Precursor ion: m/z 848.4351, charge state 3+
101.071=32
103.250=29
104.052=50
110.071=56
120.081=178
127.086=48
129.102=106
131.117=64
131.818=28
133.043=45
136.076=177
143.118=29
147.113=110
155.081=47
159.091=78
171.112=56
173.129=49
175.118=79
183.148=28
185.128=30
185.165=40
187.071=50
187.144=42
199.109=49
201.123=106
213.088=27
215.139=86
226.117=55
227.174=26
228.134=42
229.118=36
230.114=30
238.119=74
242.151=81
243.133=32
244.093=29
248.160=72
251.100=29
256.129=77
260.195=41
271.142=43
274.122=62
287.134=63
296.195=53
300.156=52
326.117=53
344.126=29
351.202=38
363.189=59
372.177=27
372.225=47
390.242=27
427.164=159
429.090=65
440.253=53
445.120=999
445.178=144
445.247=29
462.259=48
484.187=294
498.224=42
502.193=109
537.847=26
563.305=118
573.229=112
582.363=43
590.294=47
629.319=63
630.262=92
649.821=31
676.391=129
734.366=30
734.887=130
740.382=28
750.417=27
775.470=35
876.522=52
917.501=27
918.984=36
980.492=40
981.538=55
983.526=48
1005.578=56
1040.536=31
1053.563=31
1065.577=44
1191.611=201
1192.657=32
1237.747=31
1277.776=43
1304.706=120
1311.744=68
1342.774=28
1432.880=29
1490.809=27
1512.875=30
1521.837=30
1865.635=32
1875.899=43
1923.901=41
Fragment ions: 147.11 (y1 +K), 248.16 (y2 +T), 363.19 (y3 +D), 462.26 (y4 +V), 563.31 (y5 +T), 676.39 (y6 +I), 775.47 (y7 +V), 876.52 (y8 +T), 1005.58 (y9 +E), 1191.61 (y11 +GE), 1304.71 (y12 +I), 344.13 (b3 +C(pyrocam)TV), 445.18 (b4 +T), 502.19 (b5 +G), 573.23 (b6 +A), 630.26 (b7 +G), 129.10 (y1-H2O), 326.12 (b3-H2O), 427.16 (b4-H2O), 484.19 (b5-H2O), 228.13 (int. GIG), 230.11 (int. TGA), 238.12 (int. GPT-H2O), 242.15 (int. AGI), 256.13 (int. GPT), 287.13 (int. TGAG), 300.16 (int. IGE), 440.25 (int. PTIQ), 101.07 (imm. Q)
Candidates, best first:
1. C(pyrocam)TVTGAGIGPTIQIGEETVITVDTK, probability 70%
2. anything else, probability 30%
Measured neutral mass: 2542.283 Da

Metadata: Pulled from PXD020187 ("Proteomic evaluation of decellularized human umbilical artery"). Sampled organism(s): Homo sapiens. Sample conditions: material: umbilical artery; treatment: decellularized (CHAPS then SDS detergent). The digesting enzyme was trypsin. Instrument: LTQ, HCD.